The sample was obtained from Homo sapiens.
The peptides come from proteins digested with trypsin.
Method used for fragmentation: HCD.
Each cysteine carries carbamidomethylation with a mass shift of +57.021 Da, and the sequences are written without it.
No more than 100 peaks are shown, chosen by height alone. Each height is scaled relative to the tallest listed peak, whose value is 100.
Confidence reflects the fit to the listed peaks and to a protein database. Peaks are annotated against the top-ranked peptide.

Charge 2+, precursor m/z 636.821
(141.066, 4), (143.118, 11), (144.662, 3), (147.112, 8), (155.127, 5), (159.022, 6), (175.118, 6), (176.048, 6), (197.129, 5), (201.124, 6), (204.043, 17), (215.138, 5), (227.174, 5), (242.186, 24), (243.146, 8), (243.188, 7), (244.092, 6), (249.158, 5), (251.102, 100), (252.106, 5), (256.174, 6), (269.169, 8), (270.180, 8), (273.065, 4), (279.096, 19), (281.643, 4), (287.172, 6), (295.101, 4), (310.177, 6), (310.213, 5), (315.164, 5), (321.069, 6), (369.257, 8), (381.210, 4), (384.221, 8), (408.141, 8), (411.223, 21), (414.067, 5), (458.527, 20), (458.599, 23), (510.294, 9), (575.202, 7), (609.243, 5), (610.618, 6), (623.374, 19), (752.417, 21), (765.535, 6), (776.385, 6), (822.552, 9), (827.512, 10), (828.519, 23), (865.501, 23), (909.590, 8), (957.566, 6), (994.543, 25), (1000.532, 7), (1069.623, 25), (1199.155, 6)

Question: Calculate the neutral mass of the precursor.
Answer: Take the m/z, subtract 1.00728, multiply what remains by 2, and you get 1271.627 Da.

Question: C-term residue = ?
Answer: Residue: lysine (K).

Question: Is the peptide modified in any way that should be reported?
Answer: Yes. Reportable: deamidation on Q5.

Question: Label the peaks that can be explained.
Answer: [(147.11, "y1"), (201.12, "internal VT"), (251.10, "a2"), (252.11, "a2 isotope"), (279.10, "b2"), (310.18, "y2"), (408.14, "b3"), (411.22, "y3"), (510.29, "y4"), (623.37, "y5"), (752.42, "y6"), (865.50, "y7"), (994.54, "y8")]

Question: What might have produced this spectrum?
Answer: DYELQ(+0.98)LVTYK
Probability correct: 99%

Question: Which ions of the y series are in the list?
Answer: y1, y2, y3, y4, y5, y6, y7 and y8.